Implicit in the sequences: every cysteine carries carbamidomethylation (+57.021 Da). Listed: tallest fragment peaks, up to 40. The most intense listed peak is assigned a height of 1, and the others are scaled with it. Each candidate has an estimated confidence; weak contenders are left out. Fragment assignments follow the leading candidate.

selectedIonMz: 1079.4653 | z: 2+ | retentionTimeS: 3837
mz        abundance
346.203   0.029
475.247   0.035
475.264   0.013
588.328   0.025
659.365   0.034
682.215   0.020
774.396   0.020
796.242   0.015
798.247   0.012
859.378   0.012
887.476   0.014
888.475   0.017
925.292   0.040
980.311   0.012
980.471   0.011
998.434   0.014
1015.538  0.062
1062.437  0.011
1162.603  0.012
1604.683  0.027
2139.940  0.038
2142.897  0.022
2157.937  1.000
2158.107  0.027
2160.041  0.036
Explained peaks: 346.203 [y4+], 475.247 [y5+ +E], 588.328 [y6+ +I], 659.365 [y7+ +A], 774.396 [y8+ +D], 887.476 [y9+ +I], 1015.538 [y11+ +GA], 1162.603 [y12+ +F], 682.215 [b5+], 796.242 [b6+ +N], 925.292 [b7+ +E], 2157.937 [prec+]
Candidate: YCENDNEAFGAIDAIEAAGK (99%)
Elemental formula: C91H136N24O35S
Monoisotopic mass: 2156.9321 Da
Share of listed intensity explained: 84%
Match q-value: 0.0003
Neutral mass: 2156.916 Da

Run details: Digest: trypsin.